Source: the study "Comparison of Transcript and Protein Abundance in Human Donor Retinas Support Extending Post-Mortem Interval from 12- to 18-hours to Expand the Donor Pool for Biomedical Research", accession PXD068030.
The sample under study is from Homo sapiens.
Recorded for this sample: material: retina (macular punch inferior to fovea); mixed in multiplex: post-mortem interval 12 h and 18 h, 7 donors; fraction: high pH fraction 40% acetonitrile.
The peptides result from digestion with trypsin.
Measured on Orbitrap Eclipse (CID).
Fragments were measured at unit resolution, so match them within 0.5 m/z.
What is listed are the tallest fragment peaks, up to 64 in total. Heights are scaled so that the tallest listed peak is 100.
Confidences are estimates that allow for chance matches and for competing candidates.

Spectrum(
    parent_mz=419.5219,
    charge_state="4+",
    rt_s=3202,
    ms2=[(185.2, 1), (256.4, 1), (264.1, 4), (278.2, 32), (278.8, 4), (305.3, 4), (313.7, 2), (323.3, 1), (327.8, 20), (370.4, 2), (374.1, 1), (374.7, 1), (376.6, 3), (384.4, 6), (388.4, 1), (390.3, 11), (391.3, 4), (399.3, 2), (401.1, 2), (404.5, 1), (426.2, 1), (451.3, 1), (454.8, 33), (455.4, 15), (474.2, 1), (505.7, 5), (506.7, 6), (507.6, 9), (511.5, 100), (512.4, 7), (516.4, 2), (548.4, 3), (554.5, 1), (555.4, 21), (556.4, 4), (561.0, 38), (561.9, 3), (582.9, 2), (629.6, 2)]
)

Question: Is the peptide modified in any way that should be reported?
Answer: Modified: yes (a TMTpro tag on the N-terminus and a TMTpro tag on K9).

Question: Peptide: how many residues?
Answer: Peptide length = 9 residues.

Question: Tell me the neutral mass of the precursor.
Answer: It is 1674.058 Da, since (m/z − 1.00728) × 4 gives that value.

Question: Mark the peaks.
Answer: 278.2 b2++ | 327.8 b3++ | 384.4 b4++ | 390.3 a1+ | 454.8 y5++ | 511.5 y6++ | 548.4 y2+ | 555.4 b2+ | 556.4 b2+ 13C | 561.0 y7++

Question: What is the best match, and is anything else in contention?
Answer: (tmtpro)-IHVLGFRPK(tmtpro) 0.99

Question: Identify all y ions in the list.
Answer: y2, y5, y6 and y7.